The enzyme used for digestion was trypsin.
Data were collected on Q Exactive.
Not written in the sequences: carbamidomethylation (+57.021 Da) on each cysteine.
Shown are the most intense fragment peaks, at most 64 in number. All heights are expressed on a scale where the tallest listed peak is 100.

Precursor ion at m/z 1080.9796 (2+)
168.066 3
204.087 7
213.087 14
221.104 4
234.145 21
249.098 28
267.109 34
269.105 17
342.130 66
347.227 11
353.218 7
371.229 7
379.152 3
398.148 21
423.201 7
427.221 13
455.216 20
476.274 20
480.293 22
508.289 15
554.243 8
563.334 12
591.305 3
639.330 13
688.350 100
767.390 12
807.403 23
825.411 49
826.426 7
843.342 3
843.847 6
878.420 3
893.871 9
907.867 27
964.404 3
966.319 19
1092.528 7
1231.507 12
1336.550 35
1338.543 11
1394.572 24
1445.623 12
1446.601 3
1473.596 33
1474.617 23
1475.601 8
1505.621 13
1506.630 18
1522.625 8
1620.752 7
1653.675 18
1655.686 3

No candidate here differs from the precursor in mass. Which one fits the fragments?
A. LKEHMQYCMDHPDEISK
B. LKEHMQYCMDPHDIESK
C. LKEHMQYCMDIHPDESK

A, namely LKEHMQYCMDHPDEISK. Totals of matched b and y ions: 19 for A, 15 for B and 12 for C.

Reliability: confident, 99%
Assignments: y2 234.145, y3 347.227, y4 476.274, y5 591.305, y6 688.350, y7 825.411, y10 1231.507, y11 1394.572, y12 1522.625, y13 1653.675, b3 371.229, b4 508.289, b5 639.330, b6 767.390, b10 1336.550, b11 1473.596, b13(2+) 843.342, b14(2+) 907.867, b15(2+) 964.404, y7-H2O 807.403, y12-NH3 1505.621, b3-H2O 353.218, a4 480.293, internal-PD 213.087, internal-EH-H2O 249.098, internal-EH 267.109, internal-HM 269.105, internal-PDE 342.130, internal-EHM 398.148, internal-PDEI 455.216, y12-NH3+i 1506.630